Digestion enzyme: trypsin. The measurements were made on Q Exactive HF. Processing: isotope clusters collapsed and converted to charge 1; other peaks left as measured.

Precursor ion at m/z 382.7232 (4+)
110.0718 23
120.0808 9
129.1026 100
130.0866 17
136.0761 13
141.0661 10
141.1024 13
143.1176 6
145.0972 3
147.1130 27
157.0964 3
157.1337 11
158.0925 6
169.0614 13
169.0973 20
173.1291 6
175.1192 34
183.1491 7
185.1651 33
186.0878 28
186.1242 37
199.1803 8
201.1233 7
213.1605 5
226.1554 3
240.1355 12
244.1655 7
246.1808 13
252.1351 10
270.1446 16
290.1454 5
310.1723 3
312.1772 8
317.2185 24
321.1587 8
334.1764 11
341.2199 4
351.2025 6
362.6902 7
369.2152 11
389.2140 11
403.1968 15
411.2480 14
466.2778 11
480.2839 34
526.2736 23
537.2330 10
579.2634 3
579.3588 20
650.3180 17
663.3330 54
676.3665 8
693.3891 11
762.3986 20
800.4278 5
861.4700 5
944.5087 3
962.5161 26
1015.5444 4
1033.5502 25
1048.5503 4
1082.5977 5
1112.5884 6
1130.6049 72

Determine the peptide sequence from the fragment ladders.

The precursor at m/z 382.7232, charge 4+, has a neutral mass of 1526.864 Da.

Here is the y series, read from the C-terminus and starting from water plus a proton (19.018):
y1 175.1192: +156.1014 = R
y2 312.1772: +137.0580 = H
y3 411.2480: +99.0708 = V
y4 526.2736: +115.0256 = D
y5 663.3330: +137.0594 = H
y6 762.3986: +99.0656 = V
y7 861.4700: +99.0714 = V
y8 962.5161: +101.0461 = T
y9 1033.5502: +71.0341 = A
y10 1130.6049: +97.0547 = P
Step from the final y ion to the whole peptide (MH+): 397.27 = an unread stretch

What the steps support is <gap 397.27>PATVVHDVHR; they leave the rest open.

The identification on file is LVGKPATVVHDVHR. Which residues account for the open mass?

397.27: LVGK, 397.269 by calculation
Peptide mass: 1526.868 Da (calculated).

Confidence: confident, 99%
Ion assignments:
immonium H: 110.0718
y1-NH3: 158.0925
y1: 175.1192
a2: 185.1651
b2: 213.1605
internal-PAT-H2O: 252.1351
internal-PAT: 270.1446
y2: 312.1772
internal-PATV: 369.2152
y3: 411.2480
y4: 526.2736
y5: 663.3330
y6: 762.3986
y7: 861.4700
y8-H2O: 944.5087
y8: 962.5161
y9-H2O: 1015.5444
y9: 1033.5502
y10-H2O: 1112.5884
y10: 1130.6049